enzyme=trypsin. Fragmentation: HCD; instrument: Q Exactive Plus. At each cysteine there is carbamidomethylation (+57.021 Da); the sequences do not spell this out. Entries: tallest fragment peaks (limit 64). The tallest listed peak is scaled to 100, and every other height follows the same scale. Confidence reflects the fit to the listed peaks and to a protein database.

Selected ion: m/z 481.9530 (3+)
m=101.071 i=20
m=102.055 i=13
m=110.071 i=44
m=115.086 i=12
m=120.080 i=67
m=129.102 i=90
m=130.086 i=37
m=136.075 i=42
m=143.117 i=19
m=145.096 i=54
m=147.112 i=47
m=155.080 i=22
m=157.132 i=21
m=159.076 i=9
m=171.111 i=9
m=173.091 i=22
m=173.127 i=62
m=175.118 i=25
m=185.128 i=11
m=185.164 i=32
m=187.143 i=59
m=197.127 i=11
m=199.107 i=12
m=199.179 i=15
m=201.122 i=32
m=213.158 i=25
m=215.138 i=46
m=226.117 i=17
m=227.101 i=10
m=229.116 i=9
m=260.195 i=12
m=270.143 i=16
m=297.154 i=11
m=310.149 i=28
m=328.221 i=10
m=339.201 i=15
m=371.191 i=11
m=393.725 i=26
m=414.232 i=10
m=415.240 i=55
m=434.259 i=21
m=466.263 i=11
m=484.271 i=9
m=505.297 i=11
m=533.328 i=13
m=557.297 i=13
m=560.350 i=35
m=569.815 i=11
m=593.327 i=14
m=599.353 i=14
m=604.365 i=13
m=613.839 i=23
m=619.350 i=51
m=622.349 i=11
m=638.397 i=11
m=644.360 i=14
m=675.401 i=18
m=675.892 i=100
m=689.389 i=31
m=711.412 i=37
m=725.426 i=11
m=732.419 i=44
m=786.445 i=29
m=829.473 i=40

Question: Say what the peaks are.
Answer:
147.112  y1
434.259  y4
533.328  y5
604.365  y6
675.401  y7
732.419  y8
829.473  y9
415.240  y9(2+)
215.138  b2
328.221  b3
129.102  y1-H2O
130.086  y1-NH3
197.127  b2-H2O
484.271  b5-H2O
187.143  a2
226.117  int. PGA
297.154  int. PGAA
339.201  int. IPGA

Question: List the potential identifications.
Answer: TLLSSIPGAAVTSVK - 0.99

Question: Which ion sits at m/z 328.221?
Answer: Ion b3 is the peak at m/z 328.221: the first 3 residues (TLL), charge 1+.

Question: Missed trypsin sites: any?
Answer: None were missed.

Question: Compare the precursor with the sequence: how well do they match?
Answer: Taking 481.9521 as the calculated m/z, the error equals +1.9 ppm.